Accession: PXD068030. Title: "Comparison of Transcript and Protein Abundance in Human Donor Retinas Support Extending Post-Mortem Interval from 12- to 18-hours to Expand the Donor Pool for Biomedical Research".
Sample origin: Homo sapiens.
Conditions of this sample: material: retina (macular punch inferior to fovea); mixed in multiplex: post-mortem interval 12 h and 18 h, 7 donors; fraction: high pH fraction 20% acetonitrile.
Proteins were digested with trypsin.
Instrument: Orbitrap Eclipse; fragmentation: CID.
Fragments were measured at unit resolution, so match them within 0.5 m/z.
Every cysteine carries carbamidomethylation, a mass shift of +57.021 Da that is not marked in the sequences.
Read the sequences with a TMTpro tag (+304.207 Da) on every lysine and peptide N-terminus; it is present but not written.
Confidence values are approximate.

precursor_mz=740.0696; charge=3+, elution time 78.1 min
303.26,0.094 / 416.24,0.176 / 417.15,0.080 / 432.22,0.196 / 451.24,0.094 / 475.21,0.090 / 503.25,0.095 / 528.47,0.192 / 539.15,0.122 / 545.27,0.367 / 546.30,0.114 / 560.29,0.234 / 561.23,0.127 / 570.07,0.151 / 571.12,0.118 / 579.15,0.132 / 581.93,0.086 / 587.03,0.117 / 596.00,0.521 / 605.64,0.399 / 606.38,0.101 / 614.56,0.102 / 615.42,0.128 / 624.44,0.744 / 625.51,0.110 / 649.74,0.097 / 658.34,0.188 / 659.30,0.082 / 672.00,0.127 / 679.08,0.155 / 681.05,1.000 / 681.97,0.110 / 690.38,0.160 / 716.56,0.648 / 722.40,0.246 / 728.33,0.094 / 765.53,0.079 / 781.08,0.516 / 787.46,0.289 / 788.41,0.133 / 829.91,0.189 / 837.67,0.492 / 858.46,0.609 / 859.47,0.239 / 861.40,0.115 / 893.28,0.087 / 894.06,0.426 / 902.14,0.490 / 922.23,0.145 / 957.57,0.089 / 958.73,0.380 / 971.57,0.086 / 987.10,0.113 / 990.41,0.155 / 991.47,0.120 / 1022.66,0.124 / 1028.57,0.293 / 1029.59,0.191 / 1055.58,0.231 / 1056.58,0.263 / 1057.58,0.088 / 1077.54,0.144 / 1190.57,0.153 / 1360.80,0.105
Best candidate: LTEEDGQLGIAELELQR - high
Calculated mass: 2217.1813 Da
Bond coverage: 10 of 16
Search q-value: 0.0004
Observed mass: 2217.187 Da
Order taken from the database: L1-Q7
Ions assigned: 303.26 is y2, 416.24 is y3, 545.27 is y4, 546.30 is y4 M+1, 587.03 is b8-H2O 2+, 596.00 is b8 2+, 615.42 is b9-H2O 2+, 624.44 is b9 2+, 658.34 is y5, 659.30 is y5 M+1, 672.00 is b10-H2O 2+, 681.05 is b10 2+, 716.56 is b11 2+, 781.08 is b12 2+, 787.46 is y6, 788.41 is y6 M+1, 837.67 is b13 2+, 858.46 is y7, 859.47 is y7 M+1, 902.14 is b14 2+, 958.73 is b15 2+, 971.57 is y8, 1022.66 is b16 2+, 1028.57 is y9, 1029.59 is y9 M+1, 1077.54 is b7, 1190.57 is b8, 1360.80 is b10